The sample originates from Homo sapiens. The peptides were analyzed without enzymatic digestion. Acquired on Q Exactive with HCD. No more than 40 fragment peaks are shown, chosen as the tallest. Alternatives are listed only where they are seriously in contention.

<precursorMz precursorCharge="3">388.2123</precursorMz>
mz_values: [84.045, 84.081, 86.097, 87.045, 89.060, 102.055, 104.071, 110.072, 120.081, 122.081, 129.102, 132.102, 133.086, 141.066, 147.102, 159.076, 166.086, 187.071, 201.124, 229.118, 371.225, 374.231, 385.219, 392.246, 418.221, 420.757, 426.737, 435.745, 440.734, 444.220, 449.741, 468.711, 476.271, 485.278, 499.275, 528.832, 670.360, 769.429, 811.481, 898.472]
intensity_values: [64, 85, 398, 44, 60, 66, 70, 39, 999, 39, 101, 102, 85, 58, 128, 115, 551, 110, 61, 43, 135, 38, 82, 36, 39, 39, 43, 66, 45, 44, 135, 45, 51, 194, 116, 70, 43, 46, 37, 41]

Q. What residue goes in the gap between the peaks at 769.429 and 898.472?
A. Measured gap 129.043 versus residue mass 129.043: a match to glutamate (E).

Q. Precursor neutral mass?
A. 1161.615 Da. Working: subtract the proton mass 1.00728 from the m/z, then multiply by 3.

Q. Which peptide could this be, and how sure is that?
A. GEARKQVEVF
Reliability: confident
Other possibilities: none in contention

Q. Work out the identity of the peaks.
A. E-H2O immonium = 84.045 | K-NH3 immonium = 84.081 | E immonium = 102.055 | F immonium = 120.081 | a2 = 159.076 | y1 = 166.086 | b2 = 187.071 | int. VE-CO = 201.124 | int. VE = 229.118 | b7^2+ = 385.219 | b8-H2O^2+ = 440.734 | b8^2+ = 449.741 | b9^2+ = 499.275 | b6 = 670.360 | b7 = 769.429 | b8 = 898.472

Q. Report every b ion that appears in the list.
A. b2, b6, b7, b8 and b9.

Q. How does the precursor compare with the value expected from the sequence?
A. +0.7 ppm, based on a calculated m/z of 388.2120.

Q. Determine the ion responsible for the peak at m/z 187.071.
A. For m/z 187.071, the assignment is b2: the first 2 residues (GE), charge 1+.

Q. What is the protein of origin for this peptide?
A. Proteasome activator complex subunit 2 (PSME2, Q9UL46), residues 11 to 20.